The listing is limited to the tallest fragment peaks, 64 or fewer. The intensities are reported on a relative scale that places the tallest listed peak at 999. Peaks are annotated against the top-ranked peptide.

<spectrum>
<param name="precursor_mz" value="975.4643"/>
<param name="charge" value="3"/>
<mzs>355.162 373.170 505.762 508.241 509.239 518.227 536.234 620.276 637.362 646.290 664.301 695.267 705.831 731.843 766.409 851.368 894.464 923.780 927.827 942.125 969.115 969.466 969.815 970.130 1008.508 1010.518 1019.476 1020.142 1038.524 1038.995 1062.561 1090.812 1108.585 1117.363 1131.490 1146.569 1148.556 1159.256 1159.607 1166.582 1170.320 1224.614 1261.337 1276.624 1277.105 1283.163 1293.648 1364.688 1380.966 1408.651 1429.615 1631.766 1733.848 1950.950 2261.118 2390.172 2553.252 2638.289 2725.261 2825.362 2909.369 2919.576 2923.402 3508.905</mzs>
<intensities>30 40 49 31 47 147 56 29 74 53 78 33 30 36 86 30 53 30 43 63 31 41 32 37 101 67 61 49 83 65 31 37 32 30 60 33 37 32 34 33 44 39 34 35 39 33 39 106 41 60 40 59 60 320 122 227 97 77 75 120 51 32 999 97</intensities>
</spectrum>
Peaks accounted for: 637.362: y(5), 766.409: y(6), 894.464: y(7), 1008.508: y(8), 1293.648: y(11), 1364.688: y(12), 2261.118: y(20), 1166.582: y(21)^2+, 1276.624: y(23)^2+, 373.170: b(4), 536.234: b(5), 664.301: b(7), 1631.766: b(16), 355.162: b(4)-18, 518.227: b(5)-18, 646.290: b(7)-18, 1429.615: b(14)-18, 508.241: a(5), 969.466: precursor-18^3+
Best match: TPSSYGAGELLDFSLADAVNQEFLTTR with a sodium ion in place of a proton (+21.982 Da); the site is not settled 0.40

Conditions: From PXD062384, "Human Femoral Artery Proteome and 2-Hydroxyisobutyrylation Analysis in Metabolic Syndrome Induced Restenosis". The sample material stems from Homo sapiens. Proteolysis: trypsin. Tandem mass spectra were obtained on timsTOF Pro. The software merged each recognised isotope cluster into one peak at charge 1.